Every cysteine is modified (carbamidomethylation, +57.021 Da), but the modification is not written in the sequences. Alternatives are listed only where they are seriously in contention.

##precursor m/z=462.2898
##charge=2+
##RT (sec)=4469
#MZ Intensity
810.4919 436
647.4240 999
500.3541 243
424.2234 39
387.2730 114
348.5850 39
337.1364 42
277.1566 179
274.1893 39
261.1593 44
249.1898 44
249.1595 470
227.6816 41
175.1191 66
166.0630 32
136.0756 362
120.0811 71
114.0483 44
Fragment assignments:
  647.4240 y5
  249.1595 a2
  810.4919 y6
  136.0756 immonium Y
  500.3541 y4
  277.1566 b2
  387.2730 y3
  120.0811 immonium F
  175.1191 y1
  261.1593 internal-FL
  274.1893 y2
  424.2234 b3
Leading candidate: IYFLLVR (0.99)
PTMs: none
Calculated monoisotopic mass: 922.5640 Da
Error: +1.1 ppm
Intensity explained: 93%
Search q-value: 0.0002

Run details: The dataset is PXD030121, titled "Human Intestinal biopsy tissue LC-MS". The origin of the sample is Homo sapiens. Digestion protease: trypsin. Mass spectrometer: Orbitrap Exploris 480. Fragmentation method: HCD.